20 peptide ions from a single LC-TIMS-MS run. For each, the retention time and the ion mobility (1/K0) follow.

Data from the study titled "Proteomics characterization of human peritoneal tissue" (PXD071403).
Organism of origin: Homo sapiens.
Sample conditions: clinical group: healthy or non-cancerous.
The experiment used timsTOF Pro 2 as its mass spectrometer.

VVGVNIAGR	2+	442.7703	22.2	0.792
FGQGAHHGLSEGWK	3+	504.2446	15.5	0.885
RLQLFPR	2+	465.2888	29.6	0.798
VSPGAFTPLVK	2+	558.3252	42.7	0.864
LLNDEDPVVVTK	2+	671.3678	33.7	0.970
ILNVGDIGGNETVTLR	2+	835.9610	56.3	1.064
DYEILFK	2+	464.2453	55.7	0.788
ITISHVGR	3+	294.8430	10.2	0.683
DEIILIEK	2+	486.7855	75.4	0.828
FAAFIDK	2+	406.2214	26.4	0.732
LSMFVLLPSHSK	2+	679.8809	58.3	1.001
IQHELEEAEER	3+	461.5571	12.9	0.774
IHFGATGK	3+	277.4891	8.5	0.679
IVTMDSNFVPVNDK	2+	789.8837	46.0	1.021
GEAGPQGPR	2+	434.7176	4.5	0.746
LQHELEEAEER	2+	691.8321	13.0	0.952
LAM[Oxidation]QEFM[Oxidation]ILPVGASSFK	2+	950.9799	66.2	1.105
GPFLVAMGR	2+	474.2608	46.6	0.801
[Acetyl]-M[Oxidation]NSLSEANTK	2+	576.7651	15.0	0.901
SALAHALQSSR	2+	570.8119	14.0	0.905